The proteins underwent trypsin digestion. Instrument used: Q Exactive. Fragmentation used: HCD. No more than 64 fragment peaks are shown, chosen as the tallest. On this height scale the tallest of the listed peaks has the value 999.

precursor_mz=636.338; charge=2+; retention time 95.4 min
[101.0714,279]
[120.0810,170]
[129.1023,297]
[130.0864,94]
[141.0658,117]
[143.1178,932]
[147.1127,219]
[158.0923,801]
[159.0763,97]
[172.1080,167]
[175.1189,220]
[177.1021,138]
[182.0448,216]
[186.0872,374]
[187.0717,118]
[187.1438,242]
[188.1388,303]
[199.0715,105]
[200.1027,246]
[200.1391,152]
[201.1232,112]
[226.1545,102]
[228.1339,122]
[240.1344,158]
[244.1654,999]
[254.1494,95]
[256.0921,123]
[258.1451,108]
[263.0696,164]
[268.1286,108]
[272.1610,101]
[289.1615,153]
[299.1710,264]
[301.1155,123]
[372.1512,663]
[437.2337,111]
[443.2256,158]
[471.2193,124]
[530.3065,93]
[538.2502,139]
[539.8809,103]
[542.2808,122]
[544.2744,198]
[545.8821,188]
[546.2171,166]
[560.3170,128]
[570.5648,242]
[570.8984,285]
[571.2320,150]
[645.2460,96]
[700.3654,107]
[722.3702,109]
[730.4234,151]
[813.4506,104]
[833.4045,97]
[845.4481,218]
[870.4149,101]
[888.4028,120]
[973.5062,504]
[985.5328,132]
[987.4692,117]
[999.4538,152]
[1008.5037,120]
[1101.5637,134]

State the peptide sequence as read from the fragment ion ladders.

From precursor m/z 636.338 and charge 2+, the neutral mass comes to 1270.661 Da.

Reading from the C-terminal end, the y series starts at water plus a proton (19.018):
y1 175.1189: +156.1011 = R
y? 289.1615: +114.0426 = a gap consistent with N, or G + G
y? 530.3065: +241.1450 = possibly L/I + Q (order not shown)
y? 730.4234: +200.1169 = possibly L/I + S, or T + V (order not shown)
y? 845.4481: +115.0247 = D
y? 973.5062: +128.0581 = Q
y? 1101.5637: +128.0575 = Q
Mass difference, last y ion to MH+: 170.11 = L/I with the terminal +57.02

Sequence with mass gaps: [Carbamidomethyl]-LQQD<200.1169><241.1450><114.0426>R. Each L may be isoleucine.

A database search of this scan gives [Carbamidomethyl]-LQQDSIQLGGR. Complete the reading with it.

200.1169: SI, 200.116 by calculation
241.1450: QL, 241.143 by calculation
114.0426: GG, 114.043 by calculation
The peptide's calculated mass is 1270.663 Da.

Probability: 85%
Fragment ions:
| m/z | ion |
|---|---|
| 143.12 | a1 |
| 158.09 | y1-NH3 |
| 372.15 | QQD internal |
| 973.51 | y9 |
| 101.07 | imm. Q |
| 299.17 | b2 |
| 175.12 | y1 |
| 845.45 | y8 |
| 289.16 | y3 |
| 730.42 | y7 |
| 1101.56 | y10 |
| 228.13 | LGG internal |
| 542.28 | y10-H2O^2 |
| 530.31 | y5 |